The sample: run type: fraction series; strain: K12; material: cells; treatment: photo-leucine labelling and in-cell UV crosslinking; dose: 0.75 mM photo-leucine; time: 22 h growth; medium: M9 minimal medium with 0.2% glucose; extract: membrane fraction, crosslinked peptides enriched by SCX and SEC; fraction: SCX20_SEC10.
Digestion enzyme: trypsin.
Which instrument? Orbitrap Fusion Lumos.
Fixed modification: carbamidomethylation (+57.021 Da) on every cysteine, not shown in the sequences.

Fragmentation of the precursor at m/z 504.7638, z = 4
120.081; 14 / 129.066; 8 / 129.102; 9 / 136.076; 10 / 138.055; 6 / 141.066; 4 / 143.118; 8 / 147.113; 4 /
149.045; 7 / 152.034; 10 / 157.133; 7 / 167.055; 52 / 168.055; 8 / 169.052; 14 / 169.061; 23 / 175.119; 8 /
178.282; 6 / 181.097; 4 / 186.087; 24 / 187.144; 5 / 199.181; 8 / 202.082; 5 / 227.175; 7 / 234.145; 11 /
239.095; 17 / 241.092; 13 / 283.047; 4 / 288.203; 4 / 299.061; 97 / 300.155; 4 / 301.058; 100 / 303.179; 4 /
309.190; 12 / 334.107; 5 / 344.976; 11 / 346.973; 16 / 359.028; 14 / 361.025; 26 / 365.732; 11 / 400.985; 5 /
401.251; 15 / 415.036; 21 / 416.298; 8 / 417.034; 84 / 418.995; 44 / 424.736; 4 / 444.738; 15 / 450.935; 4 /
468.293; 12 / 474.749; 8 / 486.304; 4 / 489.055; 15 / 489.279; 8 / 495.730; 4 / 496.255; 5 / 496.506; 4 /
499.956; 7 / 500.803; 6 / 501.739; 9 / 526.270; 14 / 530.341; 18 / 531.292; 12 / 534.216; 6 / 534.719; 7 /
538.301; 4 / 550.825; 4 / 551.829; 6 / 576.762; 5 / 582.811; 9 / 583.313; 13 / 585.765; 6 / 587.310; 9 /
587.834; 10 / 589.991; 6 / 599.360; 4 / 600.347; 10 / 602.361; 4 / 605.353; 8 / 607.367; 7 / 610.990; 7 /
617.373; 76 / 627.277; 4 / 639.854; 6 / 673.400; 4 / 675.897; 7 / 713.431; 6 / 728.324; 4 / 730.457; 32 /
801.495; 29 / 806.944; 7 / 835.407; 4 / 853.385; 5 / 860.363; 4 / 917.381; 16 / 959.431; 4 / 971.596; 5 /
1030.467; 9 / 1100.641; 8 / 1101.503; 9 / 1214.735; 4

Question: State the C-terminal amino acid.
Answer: The residue is lysine (K).

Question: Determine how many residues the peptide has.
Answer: The peptide is 18 residues long.

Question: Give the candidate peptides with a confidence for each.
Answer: GQAM[Oxidation]DFHIEGIALSNIRK
Probability: 99%
Not ruled out: n/a

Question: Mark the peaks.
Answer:
* 147.113 = y1
* 416.298 = y3
* 530.341 = y4
* 617.373 = y5
* 309.190 = y5^2+
* 730.457 = y6
* 365.732 = y6^2+
* 801.495 = y7
* 401.251 = y7^2+
* 971.596 = y9
* 486.304 = y9^2+
* 1100.641 = y10
* 550.825 = y10^2+
* 607.367 = y11^2+
* 675.897 = y12^2+
* 450.935 = y12^3+
* 499.956 = y13^3+
* 806.944 = y14^2+
* 538.301 = y14^3+
* 587.310 = y15^3+
* 610.990 = y16^3+
* 186.087 = b2
* 129.102 = y1-H2O
* 599.360 = y5-H2O
* 600.347 = y5-NH3
* 713.431 = y6-NH3
* 169.061 = b2-NH3
* 300.155 = int(IEG)
* 334.107 = int(AM[Oxidation]D)
* 120.081 = immonium F

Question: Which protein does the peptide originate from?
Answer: Peptidoglycan L,D-endopeptidase MepK (mepK, P0AB08), residues 136 to 153.

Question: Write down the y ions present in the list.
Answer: y1, y3, y4, y5, y6, y7, y9, y10, y11, y12, y13, y14, y15 and y16.

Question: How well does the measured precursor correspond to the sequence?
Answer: The calculated m/z comes out at 504.7637, for an error of +0.1 ppm.